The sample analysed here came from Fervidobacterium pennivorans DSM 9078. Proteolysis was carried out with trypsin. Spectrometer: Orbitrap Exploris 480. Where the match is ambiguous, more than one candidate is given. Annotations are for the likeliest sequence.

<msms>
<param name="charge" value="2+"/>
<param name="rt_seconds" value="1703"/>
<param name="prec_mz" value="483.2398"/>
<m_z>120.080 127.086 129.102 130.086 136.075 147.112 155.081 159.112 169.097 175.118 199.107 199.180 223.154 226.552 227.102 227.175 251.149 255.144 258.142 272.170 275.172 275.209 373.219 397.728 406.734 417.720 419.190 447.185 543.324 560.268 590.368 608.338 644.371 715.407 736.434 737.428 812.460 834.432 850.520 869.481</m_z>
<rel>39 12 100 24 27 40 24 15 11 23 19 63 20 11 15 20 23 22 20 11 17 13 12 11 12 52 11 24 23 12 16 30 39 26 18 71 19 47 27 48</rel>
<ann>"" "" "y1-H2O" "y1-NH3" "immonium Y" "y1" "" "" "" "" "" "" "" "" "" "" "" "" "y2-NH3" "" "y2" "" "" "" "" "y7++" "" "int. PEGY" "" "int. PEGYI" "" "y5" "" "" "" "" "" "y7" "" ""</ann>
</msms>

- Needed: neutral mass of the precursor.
  964.465 Da, from (m/z − 1.00728) × 2.

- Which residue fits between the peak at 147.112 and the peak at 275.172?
  The observed gap, 128.060, agrees with the residue mass of glutamine (Q), 128.059.

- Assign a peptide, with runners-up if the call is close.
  {"MPEGYIQK": "98%"}